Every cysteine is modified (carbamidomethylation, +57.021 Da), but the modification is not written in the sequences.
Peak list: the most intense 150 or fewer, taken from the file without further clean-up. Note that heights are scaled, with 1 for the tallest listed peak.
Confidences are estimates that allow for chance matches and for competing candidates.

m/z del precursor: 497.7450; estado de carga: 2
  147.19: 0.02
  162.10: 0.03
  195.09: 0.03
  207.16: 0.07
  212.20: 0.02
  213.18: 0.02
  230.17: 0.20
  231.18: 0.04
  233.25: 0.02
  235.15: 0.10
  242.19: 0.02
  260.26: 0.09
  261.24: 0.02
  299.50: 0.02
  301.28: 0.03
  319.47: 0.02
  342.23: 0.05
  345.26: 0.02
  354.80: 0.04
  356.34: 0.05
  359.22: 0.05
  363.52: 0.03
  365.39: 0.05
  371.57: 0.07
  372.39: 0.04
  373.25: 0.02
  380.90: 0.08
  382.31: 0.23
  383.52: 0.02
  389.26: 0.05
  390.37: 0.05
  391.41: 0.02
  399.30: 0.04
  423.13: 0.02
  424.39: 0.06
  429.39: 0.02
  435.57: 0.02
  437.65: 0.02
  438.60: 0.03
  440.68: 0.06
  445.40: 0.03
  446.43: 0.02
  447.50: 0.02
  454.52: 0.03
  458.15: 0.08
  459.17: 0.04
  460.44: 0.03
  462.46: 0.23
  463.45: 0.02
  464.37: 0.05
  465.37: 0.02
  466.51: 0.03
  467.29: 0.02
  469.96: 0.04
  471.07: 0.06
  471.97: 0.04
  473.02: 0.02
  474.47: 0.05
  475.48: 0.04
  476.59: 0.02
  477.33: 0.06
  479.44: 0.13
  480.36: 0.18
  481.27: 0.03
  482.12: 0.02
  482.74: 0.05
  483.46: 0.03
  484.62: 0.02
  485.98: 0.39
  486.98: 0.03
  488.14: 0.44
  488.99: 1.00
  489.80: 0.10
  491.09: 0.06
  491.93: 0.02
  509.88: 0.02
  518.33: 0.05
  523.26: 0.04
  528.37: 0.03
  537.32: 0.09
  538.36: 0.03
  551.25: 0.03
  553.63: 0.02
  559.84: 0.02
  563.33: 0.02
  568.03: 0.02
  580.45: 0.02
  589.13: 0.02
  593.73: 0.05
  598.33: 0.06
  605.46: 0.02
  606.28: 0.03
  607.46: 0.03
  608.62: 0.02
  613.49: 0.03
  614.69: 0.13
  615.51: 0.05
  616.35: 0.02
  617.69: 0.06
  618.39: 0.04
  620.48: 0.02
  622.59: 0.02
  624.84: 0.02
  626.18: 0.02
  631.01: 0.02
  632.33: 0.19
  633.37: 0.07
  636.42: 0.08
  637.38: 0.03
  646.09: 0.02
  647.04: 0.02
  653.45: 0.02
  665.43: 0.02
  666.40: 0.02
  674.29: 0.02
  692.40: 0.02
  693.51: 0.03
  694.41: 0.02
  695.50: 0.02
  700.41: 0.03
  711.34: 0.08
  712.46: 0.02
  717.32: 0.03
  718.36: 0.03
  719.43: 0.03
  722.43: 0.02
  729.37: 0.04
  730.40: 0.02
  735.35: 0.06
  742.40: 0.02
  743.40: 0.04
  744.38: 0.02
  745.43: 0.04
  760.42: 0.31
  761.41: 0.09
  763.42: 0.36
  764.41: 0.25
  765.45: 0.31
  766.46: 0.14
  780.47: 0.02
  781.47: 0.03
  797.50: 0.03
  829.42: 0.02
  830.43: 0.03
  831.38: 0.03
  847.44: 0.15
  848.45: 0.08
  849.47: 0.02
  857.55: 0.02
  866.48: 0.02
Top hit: FSQNEELK (0.99)
Mods: none
Elemental formula: C43H67N11O16
Calculated monoisotopic mass: 993.4767 Da
Mass error: -1.3 ppm
Matched intensity: 28%
Bond coverage: 7 of 7
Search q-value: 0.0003
Neutral mass: 993.475 Da
Stretches of unproven order: none
Identified fragments: {"260.26": "y(2)+", "389.26": "y(3)+", "518.33": "y(4)+", "632.33": "y(5)+", "760.42": "y(6)+", "380.90": "y(6)++", "847.44": "y(7)+", "235.15": "b(2)+", "477.33": "b(4)+", "606.28": "b(5)+", "735.35": "b(6)+", "848.45": "b(7)+", "743.40": "y(6)-NH3+", "829.42": "y(7)-H2O+", "717.32": "b(6)-H2O+", "831.38": "b(7)-NH3+", "207.16": "a(2)+", "488.99": "prec-H2O++", "633.37": "y(5)+ 13C", "744.38": "y(6)-NH3+ 13C", "761.41": "y(6)+ 13C", "849.47": "b(7)+ 13C"}

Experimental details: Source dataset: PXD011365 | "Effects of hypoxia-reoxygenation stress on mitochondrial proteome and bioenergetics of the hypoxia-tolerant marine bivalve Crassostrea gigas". organism=Magallana gigas. Sample details: material: gill mitochondria; extract: phosphoprotein-enriched mitochondrial proteins. Digestion was done with trypsin. Fragment masses are of low resolution, good to about 0.5 m/z.